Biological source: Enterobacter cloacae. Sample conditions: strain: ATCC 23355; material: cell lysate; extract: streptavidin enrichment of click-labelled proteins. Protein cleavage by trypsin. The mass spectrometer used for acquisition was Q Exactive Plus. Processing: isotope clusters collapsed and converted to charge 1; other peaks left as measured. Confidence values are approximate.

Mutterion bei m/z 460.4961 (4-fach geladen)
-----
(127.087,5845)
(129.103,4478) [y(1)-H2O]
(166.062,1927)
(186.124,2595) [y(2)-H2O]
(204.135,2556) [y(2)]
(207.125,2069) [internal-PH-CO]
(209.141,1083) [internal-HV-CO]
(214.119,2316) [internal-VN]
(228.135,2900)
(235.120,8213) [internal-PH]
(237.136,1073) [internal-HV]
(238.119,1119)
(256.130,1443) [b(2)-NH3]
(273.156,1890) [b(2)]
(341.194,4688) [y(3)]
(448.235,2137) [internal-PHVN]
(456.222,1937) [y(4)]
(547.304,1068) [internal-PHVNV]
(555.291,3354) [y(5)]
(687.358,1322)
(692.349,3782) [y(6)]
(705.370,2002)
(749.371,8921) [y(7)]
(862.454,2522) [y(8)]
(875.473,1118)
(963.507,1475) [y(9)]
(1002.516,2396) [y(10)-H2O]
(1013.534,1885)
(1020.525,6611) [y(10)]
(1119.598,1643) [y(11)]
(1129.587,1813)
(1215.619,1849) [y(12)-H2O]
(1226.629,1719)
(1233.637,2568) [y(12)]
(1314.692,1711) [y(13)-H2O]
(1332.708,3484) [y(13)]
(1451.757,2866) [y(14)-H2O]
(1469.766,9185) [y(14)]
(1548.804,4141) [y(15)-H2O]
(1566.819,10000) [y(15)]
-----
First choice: TK(+43.01)PHVNVGTIGHVDHGK (0.85); or another sequence or form (0.15)
Modifications: carbamylation on K2
Molecular formula: C79H127N27O24
Precursor error: +0.3 ppm
Share of listed intensity explained: 83%
Cleavages seen: 14 of 16
Observed mass: 1837.955 Da